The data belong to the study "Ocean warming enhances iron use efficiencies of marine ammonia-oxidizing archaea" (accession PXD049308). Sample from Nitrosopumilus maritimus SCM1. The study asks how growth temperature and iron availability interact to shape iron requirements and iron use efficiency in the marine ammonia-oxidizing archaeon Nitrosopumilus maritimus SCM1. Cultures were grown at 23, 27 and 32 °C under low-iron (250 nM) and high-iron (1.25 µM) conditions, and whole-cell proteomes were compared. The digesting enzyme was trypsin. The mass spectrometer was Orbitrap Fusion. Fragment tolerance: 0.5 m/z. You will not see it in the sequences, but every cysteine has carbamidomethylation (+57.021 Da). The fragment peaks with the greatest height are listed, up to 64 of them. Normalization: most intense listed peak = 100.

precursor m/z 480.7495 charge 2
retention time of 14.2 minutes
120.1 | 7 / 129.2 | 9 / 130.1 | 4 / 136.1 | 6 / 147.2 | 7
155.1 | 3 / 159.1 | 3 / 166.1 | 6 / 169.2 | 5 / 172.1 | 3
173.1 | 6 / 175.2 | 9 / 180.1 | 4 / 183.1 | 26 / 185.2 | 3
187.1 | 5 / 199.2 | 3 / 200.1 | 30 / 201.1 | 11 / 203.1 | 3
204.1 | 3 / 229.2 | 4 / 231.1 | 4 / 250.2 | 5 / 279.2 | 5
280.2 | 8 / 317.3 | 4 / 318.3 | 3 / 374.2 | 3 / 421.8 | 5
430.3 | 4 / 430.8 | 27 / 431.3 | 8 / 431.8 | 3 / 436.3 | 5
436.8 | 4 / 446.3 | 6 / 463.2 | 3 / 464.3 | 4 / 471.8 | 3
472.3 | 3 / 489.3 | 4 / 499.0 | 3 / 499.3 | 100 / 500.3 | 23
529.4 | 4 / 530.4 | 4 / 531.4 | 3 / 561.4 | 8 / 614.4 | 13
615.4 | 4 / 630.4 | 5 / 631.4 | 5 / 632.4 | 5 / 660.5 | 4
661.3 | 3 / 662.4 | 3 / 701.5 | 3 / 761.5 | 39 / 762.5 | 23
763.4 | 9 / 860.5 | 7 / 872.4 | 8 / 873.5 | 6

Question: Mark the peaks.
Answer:
y4	499.3
y6	761.5
b2	200.1
b2-NH3	183.1
y6 13C	762.5
y4 13C	500.3
y5	614.4
y1	175.2
y7-NH3	872.4
immonium F	120.1
y7-NH3 13C	873.5
y5 13C	615.4
a2	172.1

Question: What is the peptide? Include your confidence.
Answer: AQFDPNLR (99%)

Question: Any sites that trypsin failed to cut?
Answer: Zero.

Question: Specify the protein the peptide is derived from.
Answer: Creatininase (Nmar_0222, A9A2Z0), residues 6 to 13.